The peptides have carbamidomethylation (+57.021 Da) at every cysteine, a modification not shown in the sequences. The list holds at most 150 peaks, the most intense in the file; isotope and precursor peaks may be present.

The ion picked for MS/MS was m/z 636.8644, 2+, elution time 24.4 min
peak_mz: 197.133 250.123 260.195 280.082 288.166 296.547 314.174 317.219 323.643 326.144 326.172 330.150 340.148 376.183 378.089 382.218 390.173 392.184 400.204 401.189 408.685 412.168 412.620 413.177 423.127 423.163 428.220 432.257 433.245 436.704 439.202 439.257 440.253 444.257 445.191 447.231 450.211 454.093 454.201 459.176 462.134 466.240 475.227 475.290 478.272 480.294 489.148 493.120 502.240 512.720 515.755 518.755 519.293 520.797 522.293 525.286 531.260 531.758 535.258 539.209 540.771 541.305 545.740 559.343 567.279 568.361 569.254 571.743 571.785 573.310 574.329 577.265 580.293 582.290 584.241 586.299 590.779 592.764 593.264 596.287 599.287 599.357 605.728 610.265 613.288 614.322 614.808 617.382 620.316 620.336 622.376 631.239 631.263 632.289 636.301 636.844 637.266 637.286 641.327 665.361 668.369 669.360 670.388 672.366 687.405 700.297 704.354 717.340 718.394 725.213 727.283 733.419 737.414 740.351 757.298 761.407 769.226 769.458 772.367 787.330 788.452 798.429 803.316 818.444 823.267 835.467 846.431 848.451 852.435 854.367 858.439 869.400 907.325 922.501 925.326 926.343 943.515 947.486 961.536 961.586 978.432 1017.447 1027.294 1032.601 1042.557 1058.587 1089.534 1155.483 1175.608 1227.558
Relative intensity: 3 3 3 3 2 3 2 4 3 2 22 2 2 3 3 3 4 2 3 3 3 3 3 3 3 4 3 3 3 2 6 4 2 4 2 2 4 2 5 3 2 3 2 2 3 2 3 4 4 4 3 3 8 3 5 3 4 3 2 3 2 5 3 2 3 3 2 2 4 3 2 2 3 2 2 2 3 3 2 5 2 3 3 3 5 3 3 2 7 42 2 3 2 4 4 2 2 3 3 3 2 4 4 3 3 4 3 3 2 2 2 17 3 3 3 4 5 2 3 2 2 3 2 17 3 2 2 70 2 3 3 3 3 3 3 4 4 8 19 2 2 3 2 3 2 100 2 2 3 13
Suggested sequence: TIPIDITSGISR [very strong]
Elemental formula: C55H97N15O19; Monoisotopic mass: 1271.7085 Da; Precursor mass error: +4.5 ppm; Residues whose order the peaks leave open: T1-I2, G9-R12
Fragment ions: 326.172: int(PID), 432.257: y4, 439.257: int(IPID), 519.293: y5, 520.797: y10-H2O²⁺, 522.293: b5-H2O, 620.336: y6, 733.419: y7, 848.451: y8, 943.515: y9-H2O, 961.536: y9, 1058.587: y10

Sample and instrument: Proteolytic enzyme: trypsin. Tandem mass spectra were obtained on timsTOF Pro.